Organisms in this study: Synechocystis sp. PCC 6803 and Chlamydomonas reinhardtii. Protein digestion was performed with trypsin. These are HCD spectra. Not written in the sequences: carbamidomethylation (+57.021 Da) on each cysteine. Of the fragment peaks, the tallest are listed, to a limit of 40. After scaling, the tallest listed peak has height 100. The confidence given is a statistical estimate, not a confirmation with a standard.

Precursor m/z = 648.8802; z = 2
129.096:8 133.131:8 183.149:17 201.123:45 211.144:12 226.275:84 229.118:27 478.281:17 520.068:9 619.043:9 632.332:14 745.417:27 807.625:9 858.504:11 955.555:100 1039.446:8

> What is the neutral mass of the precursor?
1295.746 Da, from (m/z − 1.00728) × 2.

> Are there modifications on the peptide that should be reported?
Nope.

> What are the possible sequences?
DIIPILEQVTR
Probability: 0.99

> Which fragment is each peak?
183.149 (internal IP-CO), 201.123 (a2), 211.144 (internal IP), 229.118 (b2), 478.281 (y8 2+), 632.332 (y5), 745.417 (y6), 858.504 (y7), 955.555 (y8)

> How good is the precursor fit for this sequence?
Computed m/z 648.8797, giving +0.7 ppm error.

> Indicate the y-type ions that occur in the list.
y5, y6, y7 and y8.

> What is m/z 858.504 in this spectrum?
m/z 858.504: y7, the last 7 residues (ILEQVTR), charge 1+.

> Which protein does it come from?
RuBisCO large subunit-binding protein subunit alpha, chloroplastic (Q42694, Chlamydomonas reinhardtii), residues 265 to 275; it is shared, with other genes numbering 1.